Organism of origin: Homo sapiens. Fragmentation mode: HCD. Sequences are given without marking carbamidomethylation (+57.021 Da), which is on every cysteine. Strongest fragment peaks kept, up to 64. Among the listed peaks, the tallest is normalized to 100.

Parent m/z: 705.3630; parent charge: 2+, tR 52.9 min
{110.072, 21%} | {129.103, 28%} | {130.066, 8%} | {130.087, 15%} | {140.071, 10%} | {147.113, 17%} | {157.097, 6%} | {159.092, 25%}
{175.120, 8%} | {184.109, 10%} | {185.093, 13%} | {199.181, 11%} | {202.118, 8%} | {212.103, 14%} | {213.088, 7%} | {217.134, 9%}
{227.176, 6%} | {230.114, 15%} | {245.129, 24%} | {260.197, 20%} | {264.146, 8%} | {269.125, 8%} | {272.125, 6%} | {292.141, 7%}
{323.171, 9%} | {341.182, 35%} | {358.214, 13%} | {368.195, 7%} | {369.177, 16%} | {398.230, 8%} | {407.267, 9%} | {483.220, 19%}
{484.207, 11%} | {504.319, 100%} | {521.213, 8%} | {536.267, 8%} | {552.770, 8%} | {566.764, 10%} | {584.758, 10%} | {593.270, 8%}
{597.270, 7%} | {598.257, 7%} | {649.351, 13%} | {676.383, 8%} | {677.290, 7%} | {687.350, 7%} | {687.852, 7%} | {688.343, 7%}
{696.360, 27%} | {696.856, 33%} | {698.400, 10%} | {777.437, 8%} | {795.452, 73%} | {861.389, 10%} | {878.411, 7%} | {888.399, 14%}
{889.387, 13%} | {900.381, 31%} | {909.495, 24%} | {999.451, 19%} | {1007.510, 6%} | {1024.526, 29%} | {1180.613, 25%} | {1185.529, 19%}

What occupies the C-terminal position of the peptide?
Lysine (K).

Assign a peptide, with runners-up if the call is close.
QTGVDNPGHPFIK (0.99)

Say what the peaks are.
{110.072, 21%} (immonium H) | {129.103, 28%} (y1-H2O) | {130.066, 8%} (n/a) | {130.087, 15%} (y1-NH3) | {140.071, 10%} (n/a) | {147.113, 17%} (y1) | {157.097, 6%} (int GV) | {159.092, 25%} (n/a)
{175.120, 8%} (n/a) | {184.109, 10%} (n/a) | {185.093, 13%} (n/a) | {199.181, 11%} (n/a) | {202.118, 8%} (a2) | {212.103, 14%} (b2-H2O) | {213.088, 7%} (b2-NH3) | {217.134, 9%} (int PF-CO)
{227.176, 6%} (n/a) | {230.114, 15%} (b2) | {245.129, 24%} (int PF) | {260.197, 20%} (y2) | {264.146, 8%} (n/a) | {269.125, 8%} (b3-H2O) | {272.125, 6%} (int GVD) | {292.141, 7%} (int PGH)
{323.171, 9%} (n/a) | {341.182, 35%} (n/a) | {358.214, 13%} (int PFI) | {368.195, 7%} (b4-H2O) | {369.177, 16%} (b4-NH3) | {398.230, 8%} (y7 2+) | {407.267, 9%} (y3) | {483.220, 19%} (b5-H2O)
{484.207, 11%} (b5-NH3) | {504.319, 100%} (y4) | {521.213, 8%} (n/a) | {536.267, 8%} (n/a) | {552.770, 8%} (n/a) | {566.764, 10%} (b11-H2O 2+) | {584.758, 10%} (n/a) | {593.270, 8%} (n/a)
{597.270, 7%} (b6-H2O) | {598.257, 7%} (n/a) | {649.351, 13%} (int PGHPFI) | {676.383, 8%} (n/a) | {677.290, 7%} (n/a) | {687.350, 7%} (n/a) | {687.852, 7%} (n/a) | {688.343, 7%} (n/a)
{696.360, 27%} (parent-H2O 2+) | {696.856, 33%} (parent-NH3 2+) | {698.400, 10%} (y6) | {777.437, 8%} (n/a) | {795.452, 73%} (y7) | {861.389, 10%} (n/a) | {878.411, 7%} (n/a) | {888.399, 14%} (b9-H2O)
{889.387, 13%} (b9-NH3) | {900.381, 31%} (n/a) | {909.495, 24%} (y8) | {999.451, 19%} (n/a) | {1007.510, 6%} (n/a) | {1024.526, 29%} (y9) | {1180.613, 25%} (y11) | {1185.529, 19%} (n/a)

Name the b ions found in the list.
b2.

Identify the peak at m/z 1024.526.
m/z 1024.526, ion y9, the last 9 residues (DNPGHPFIK), charge 1+.